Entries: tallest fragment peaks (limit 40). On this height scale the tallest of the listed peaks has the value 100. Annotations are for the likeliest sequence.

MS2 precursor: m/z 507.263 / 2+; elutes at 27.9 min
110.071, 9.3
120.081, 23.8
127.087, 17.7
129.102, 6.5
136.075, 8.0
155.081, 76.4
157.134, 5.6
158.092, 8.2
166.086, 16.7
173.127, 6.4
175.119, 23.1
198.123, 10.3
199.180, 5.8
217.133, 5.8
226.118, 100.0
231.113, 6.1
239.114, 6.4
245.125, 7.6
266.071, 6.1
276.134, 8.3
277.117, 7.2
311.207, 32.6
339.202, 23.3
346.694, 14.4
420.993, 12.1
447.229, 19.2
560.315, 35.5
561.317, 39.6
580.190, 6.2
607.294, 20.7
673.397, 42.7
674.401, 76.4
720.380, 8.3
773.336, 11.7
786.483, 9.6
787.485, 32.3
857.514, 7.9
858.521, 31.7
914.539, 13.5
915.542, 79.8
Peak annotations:
166.086,y1+
607.294,b7+
720.380,b8+
276.134,y2-H2O+
277.117,y2-NH3+
110.071,Imm-H
120.081,Imm-F
Putative peptide: AGVAHGNIQF 75%
Precursor neutral mass: 1012.511 Da

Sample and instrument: Protease used: trypsin. Precursors were fragmented using HCD; instrument: Q Exactive.